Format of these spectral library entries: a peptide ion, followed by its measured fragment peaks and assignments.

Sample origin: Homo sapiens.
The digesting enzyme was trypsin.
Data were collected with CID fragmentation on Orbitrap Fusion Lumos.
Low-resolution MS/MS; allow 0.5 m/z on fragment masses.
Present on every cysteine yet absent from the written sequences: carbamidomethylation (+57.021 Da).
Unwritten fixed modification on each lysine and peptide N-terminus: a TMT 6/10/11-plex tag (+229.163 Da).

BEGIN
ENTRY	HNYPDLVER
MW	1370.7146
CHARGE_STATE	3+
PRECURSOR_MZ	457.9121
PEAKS
136.1, int 3 <immonium Y>
175.1, int 1
213.1, int 2
241.1, int 17 <b2++>
250.1, int 2
300.1, int 7
304.1, int 3 <y2>
308.7, int 72
322.7, int 59 <b3++>
348.7, int 3
355.8, int 1
364.7, int 100 <y6++>
367.2, int 9 <b1>
371.1, int 2 <b4++>
403.2, int 8 <y3>
419.4, int 2
420.3, int 4
425.1, int 2
428.7, int 11 <b5++>
436.5, int 2
439.9, int 4
441.4, int 2
442.3, int 1
443.3, int 1
446.2, int 11 <y7++>
449.0, int 3
451.9, int 10 <precursor-H2O+++>
471.2, int 2
476.7, int 2
481.2, int 21 <b2>
485.3, int 4 <b6++>
499.3, int 1
503.3, int 1
516.3, int 11 <y4>
534.8, int 2
599.3, int 2
616.3, int 2
631.3, int 12 <y5>
643.7, int 3
644.3, int 53 <b3>
645.3, int 2 <b3 isotope>
686.3, int 1
710.4, int 1
728.4, int 82 <y6>
729.4, int 4 <y6 isotope>
END
Reliability: 99%

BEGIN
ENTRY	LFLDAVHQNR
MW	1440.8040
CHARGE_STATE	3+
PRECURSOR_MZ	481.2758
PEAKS
175.0, int 3 <y1>
229.1, int 3
230.1, int 2
260.4, int 5
269.2, int 3
272.1, int 2 <y2-NH3>
277.8, int 100 <y4++>
278.6, int 3
289.1, int 9 <y2>
290.2, int 3
308.2, int 3
327.4, int 17 <y5++>
343.2, int 3 <b1>
345.3, int 4
354.3, int 9
360.0, int 4
362.8, int 75 <y6++>
363.7, int 3
376.2, int 5
395.4, int 6
399.2, int 3 <y3-H2O>
400.2, int 6 <y3-NH3>
417.2, int 51 <y3>
418.3, int 22
420.5, int 7
422.0, int 3
445.5, int 4
463.6, int 3
466.6, int 6
469.9, int 7
472.6, int 3
473.2, int 16
475.8, int 61
490.3, int 12 <b2>
491.4, int 11
499.7, int 4
513.6, int 22 <b7++>
534.0, int 3
537.2, int 3 <y4-NH3>
550.5, int 3
554.2, int 79 <y4>
555.2, int 49
556.2, int 3
577.7, int 12 <b8++>
603.4, int 7 <b3>
604.4, int 5
621.7, int 2
634.8, int 9 <b9++>
643.1, int 12
644.0, int 12
644.9, int 6
653.3, int 10 <y5>
654.3, int 9
718.4, int 53 <b4>
719.4, int 54
720.4, int 4
724.4, int 2 <y6>
725.4, int 4
789.5, int 38 <b5>
790.5, int 44
840.4, int 3
888.5, int 22 <b6>
889.5, int 38
890.6, int 3
END
Reliability: 99%